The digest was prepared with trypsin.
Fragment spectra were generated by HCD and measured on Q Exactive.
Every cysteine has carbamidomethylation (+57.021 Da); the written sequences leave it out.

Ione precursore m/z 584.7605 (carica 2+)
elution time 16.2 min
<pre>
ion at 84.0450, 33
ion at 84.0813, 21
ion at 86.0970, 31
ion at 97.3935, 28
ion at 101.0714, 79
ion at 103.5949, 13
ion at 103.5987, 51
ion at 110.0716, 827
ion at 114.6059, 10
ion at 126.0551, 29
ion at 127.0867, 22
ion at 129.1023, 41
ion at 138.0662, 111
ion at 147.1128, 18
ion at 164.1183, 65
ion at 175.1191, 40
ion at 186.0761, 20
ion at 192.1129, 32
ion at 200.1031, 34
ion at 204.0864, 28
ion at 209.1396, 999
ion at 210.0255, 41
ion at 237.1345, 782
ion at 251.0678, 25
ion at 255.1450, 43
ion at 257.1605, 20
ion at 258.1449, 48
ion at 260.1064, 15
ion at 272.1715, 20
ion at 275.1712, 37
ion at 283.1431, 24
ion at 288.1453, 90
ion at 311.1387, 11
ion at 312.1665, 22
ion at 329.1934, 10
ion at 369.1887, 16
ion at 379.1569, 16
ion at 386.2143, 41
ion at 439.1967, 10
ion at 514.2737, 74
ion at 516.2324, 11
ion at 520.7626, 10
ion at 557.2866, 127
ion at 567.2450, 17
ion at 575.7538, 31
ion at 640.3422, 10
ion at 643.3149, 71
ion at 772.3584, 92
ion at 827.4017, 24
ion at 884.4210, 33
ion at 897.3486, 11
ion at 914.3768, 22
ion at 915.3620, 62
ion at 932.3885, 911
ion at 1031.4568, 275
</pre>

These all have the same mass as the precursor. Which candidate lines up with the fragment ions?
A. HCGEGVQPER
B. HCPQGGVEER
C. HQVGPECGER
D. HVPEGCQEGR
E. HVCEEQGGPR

E, which is HVCEEQGGPR. b and y ions with a match: 3 for A, 3 for B, 3 for C, 5 for D and 12 for E.

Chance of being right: 99%
Explained peaks:
mz,ion
84.05,imm. E-H2O
101.07,imm. Q
110.07,imm. H
175.12,y1
209.14,a2
237.13,b2
255.15,y2-NH3
260.11,internal VC
272.17,y2
312.17,y3-NH3
329.19,y3
369.19,y4-NH3
379.16,b3-H2O
386.21,y4
514.27,y5
516.23,y9++
575.75,parent-H2O++
643.31,y6
772.36,y7
897.35,b8
914.38,y8-H2O
915.36,y8-NH3
932.39,y8
1031.46,y9